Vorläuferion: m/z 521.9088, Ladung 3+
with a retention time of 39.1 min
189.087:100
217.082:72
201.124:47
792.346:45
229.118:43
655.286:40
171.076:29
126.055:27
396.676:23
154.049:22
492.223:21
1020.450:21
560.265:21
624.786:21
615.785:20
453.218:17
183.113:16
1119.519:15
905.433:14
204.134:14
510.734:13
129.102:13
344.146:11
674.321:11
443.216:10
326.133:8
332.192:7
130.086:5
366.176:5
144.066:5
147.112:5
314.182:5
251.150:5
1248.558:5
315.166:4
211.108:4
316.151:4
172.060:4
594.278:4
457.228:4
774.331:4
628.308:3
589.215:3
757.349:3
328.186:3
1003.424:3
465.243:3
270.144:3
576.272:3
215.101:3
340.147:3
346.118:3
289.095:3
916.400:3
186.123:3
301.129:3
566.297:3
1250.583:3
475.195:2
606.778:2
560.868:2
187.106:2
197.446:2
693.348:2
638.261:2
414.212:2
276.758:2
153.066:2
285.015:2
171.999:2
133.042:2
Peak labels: 129.10 y1-H2O, 130.09 y1-NH3, 133.04 imm C(cam), 147.11 y1, 186.12 y2-H2O, 187.11 y2-NH3, 189.09 a2, 201.12 internal EV-CO, 204.13 y2, 211.11 internal EV-H2O, 215.10 internal VD, 217.08 b2, 229.12 internal EV, 251.15 internal IH, 289.10 internal C[Carbamidomethyl]Q, 301.13 internal HY, 314.18 y3-H2O, 315.17 y3-NH3, 316.15 b3, 326.13 internal EVD-H2O, 328.19 internal VEV, 332.19 y3, 344.15 internal EVD, 346.12 internal C[Carbamidomethyl]QG, 366.18 internal DIH, 396.68 y6++, 414.21 internal IHY, 443.22 internal VEVD, 453.22 y7++, 457.23 internal EVEV, 465.24 internal VDIH, 475.20 y4-NH3, 492.22 y4, 510.73 y8++, 560.27 y9++, 589.22 internal HYC[Carbamidomethyl]Q, 615.79 y10-H2O++, 624.79 y10++, 638.26 y5-NH3, 655.29 y5, 674.32 y11++, 792.35 y6, 905.43 y7, 1003.42 y8-NH3, 1020.45 y8, 1119.52 y9, 1248.56 y10
Sequence: SEVEVDIHYC[Carbamidomethyl]QGK
Confidence: 99%
Modified residues: carbamidomethylation on C10
Formula: C66H102N18O24S
Error: +0.7 ppm
Bond coverage: 11 of 12
From protein: von Willebrand factor (VWF, P04275)
Protein positions: 2741-2753
Order taken from the database: S1-E2

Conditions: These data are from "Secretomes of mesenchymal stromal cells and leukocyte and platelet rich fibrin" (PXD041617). Material from Homo sapiens was analysed. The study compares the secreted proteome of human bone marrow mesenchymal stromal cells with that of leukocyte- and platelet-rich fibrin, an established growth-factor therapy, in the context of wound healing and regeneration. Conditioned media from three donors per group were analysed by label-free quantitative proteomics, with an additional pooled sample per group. The sample: material: L-PRF conditioned medium; extract: conditioned medium, 3 kDa ultrafiltration. Enzyme: trypsin. For these measurements the instrument was LTQ Orbitrap Elite and fragmentation was done by HCD.